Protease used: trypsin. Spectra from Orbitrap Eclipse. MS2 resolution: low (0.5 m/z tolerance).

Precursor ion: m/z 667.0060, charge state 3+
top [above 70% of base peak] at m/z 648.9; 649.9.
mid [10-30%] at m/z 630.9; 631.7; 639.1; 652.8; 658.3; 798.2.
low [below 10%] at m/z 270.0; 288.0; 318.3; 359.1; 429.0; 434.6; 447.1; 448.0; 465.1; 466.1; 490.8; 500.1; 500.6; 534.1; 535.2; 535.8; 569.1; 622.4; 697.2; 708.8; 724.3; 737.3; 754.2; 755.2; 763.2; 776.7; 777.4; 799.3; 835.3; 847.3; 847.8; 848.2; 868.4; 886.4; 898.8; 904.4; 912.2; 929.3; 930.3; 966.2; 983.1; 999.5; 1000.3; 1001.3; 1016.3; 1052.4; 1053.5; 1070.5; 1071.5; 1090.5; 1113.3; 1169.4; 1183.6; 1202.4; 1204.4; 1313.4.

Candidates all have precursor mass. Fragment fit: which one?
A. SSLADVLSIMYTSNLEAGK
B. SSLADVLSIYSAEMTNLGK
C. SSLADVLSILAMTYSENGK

C, peptide SSLADVLSILAMTYSENGK. Totals of matched b and y ions: 7 for A, 6 for B and 17 for C.

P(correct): 99%
Fragment assignments:
447.1: y4
534.1: y5
697.2: y6
798.2: y7
929.3: y8
1000.3: y9
500.6: y9^2+
1113.3: y10
763.2: y14^2+
359.1: b4
886.4: b9
999.5: b10
1070.5: b11
535.8: b11^2+
429.0: y4-H2O
912.2: y8-NH3
648.9: y12-NH3^2+
868.4: b9-H2O
434.6: b9-H2O^2+
724.3: b14-H2O^2+
658.3: a7
799.3: y7 iso1